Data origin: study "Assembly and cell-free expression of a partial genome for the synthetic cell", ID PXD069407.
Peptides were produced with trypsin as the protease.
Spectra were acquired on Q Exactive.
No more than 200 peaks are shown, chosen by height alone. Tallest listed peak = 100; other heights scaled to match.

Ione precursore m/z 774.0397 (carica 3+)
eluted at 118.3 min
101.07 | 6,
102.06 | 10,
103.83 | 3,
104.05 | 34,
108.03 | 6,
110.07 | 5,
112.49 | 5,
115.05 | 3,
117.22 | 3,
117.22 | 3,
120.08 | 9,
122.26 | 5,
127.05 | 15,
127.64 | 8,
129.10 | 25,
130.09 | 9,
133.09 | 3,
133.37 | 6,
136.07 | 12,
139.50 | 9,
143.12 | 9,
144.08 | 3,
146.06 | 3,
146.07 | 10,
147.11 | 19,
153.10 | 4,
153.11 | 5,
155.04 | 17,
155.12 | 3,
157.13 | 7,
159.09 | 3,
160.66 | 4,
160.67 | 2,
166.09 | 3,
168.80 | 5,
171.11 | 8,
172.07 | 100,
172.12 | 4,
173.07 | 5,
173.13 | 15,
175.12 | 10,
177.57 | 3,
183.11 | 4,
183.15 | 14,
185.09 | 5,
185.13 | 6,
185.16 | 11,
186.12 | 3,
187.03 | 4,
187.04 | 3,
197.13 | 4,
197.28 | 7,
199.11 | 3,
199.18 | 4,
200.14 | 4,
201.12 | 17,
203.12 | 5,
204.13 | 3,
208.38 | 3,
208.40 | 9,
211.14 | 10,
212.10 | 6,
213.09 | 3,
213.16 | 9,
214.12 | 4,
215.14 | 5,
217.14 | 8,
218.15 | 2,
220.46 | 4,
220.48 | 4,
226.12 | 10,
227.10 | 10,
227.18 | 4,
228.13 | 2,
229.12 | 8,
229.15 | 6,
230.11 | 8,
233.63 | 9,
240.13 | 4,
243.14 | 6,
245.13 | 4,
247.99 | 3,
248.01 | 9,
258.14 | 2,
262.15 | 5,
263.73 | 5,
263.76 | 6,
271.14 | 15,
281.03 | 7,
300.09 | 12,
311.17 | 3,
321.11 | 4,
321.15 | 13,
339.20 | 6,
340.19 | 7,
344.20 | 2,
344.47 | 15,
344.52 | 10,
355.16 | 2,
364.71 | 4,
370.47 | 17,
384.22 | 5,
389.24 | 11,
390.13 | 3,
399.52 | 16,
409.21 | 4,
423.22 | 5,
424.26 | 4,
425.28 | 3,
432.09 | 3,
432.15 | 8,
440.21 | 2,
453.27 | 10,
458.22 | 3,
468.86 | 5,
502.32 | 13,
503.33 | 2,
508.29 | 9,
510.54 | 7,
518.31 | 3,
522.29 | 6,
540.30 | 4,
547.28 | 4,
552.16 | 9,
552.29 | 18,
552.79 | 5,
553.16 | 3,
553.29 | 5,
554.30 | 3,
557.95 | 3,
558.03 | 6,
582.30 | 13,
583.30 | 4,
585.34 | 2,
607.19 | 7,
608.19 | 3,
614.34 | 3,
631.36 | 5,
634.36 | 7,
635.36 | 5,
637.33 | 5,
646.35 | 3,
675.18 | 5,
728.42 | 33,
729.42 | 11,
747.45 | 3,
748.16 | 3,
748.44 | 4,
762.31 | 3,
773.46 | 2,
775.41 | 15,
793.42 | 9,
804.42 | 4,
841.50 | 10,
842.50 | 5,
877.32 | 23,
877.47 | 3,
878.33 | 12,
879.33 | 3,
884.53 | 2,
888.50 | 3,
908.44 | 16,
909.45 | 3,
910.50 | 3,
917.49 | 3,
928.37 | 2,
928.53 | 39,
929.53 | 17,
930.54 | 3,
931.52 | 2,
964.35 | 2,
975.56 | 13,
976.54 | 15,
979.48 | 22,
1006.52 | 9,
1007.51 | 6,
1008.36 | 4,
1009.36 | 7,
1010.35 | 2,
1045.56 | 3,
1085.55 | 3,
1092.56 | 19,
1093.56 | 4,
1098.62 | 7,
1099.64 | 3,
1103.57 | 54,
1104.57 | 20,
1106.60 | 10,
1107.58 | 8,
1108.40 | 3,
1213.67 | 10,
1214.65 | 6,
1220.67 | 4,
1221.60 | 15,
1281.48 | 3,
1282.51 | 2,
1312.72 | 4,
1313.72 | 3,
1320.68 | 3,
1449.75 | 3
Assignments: 147.11 [y1 +K], 389.24 [y3 +LE], 502.32 [y4 +L], 631.36 [y5 +E], 728.42 [y6 +P], 364.71 [y6^2], 841.50 [y7 +L], 928.53 [y8 +S], 1098.62 [y10 +GI], 1213.67 [y11 +D], 1312.72 [y12 +V], 172.07 [b2 +GN], 271.14 [b3 +V], 384.22 [b4 +I], 552.16 [b5 +D(fe)], 877.32 [b8 +PLD], 1008.36 [b9 +M], 129.10 [y1-H2O], 130.09 [y1-NH3], 258.14 [y2-H2O], 614.34 [y5-NH3], 155.04 [b2-NH3], 144.08 [a2], 243.14 [a3], 453.27 [LPEL internal], 102.06 [imm. E], 104.05 [imm. M], 173.07 [b2 M+1], 503.33 [y4 M+1], 553.16 [b5 M+1], 729.42 [y6 M+1], 842.50 [y7 M+1], 878.33 [b8 M+1], 879.33 [b8 M+2], 929.53 [y8 M+1], 930.54 [y8 M+2], 1313.72 [y12 M+1]
Candidates, best first: {"GNVIDPLDMVDGISLPELLEK with an iron(III) ion in place of three protons (+52.911 Da); the site is not settled": "90%"}
Measured neutral mass: 2319.097 Da